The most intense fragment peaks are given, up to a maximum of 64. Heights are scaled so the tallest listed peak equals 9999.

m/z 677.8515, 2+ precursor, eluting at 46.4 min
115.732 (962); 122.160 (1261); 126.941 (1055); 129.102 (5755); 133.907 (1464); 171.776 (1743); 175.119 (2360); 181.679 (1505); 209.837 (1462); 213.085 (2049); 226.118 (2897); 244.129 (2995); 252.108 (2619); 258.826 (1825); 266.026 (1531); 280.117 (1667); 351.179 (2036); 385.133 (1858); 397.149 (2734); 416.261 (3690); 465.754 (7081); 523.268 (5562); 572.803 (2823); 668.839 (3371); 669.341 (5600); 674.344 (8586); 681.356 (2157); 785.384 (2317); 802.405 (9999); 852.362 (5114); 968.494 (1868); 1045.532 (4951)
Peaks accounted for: y1 at 175.119, y3 at 416.261, y5 at 674.344, y6 at 802.405, y7^2 at 465.754, y8 at 1045.532, y8^2 at 523.268, y9^2 at 572.803, b6 at 681.356, y6-NH3 at 785.384, precursor-NH3^2 at 669.341, DK internal at 244.129
Candidate peptides:
1. [Gln->pyro-Glu]-QVVDKQEELQR: secure, 99%
Modifications: cyclisation to pyroglutamate on the N-terminus | Molecular formula: C57H95N17O21 | Intensity explained: 56% | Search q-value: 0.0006 | Neutral mass: 1353.688 Da | Stretches of unproven order: Q1-V2, L9-Q10

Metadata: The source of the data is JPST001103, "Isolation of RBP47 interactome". In terms of species, the sample is from Arabidopsis thaliana. Conditions of this sample: material: leaf; extract: anti-GFP immunoprecipitate, on-bead tryptic digest. Cleavage enzyme: trypsin. Instrument for these spectra: LTQ Orbitrap.